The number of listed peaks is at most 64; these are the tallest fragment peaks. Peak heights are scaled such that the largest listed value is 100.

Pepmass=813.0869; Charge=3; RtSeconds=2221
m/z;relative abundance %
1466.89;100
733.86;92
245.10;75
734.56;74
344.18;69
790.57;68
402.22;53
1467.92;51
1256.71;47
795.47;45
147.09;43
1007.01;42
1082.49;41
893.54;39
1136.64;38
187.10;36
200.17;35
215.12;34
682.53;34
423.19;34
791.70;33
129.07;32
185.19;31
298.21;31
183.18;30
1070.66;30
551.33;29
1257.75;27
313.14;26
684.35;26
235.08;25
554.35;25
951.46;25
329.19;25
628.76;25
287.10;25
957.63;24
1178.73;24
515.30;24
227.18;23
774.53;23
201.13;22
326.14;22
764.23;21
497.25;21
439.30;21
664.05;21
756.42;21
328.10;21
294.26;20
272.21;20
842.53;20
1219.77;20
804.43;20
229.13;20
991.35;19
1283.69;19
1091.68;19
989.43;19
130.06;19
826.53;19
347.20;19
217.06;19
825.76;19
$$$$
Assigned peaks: 129.07 y1-H2O; 147.09 y1; 217.06 a2; 227.18 b2-H2O; 245.10 b2; 326.14 b3-H2O; 329.19 y3-H2O; 344.18 b3; 347.20 y3; 439.30 b4-H2O; 551.33 y16^3; 554.35 b5-H2O; 628.76 y12^2; 684.35 y6 or b13^2; 733.86 y14^2; 790.57 y15^2; 842.53 y8; 957.63 y9; 989.43 b19^2; 991.35 y19^2; 1070.66 y10; 1256.71 y12; 1257.75 y12 isotope; 1466.89 y14; 1467.92 y14 isotope
Suggested sequence: EDVLDSQALPIGELDSAHSIVTK [very strong, 99%]
Mods: none; Formula: C105H173N27O39; Monoisotopic mass: 2436.2384 Da; Bond coverage: 13 of 22; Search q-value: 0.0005; Protein match: Formin-2 (Fmn2, Q9JL04); Residues: 91-113; Observed mass: 2436.239 Da

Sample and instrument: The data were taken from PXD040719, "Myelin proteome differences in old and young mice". The biological material was derived from Mus musculus. Sample conditions: strain: C57BL/6J; material: sciatic nerve myelin fraction (pooled nerves); extract: myelin isolated by sucrose gradient ultracentrifugation. The digestion used trypsin. Data were collected with HCD fragmentation on Orbitrap Fusion Lumos. The fragment scans are low resolution (about ±0.5 m/z).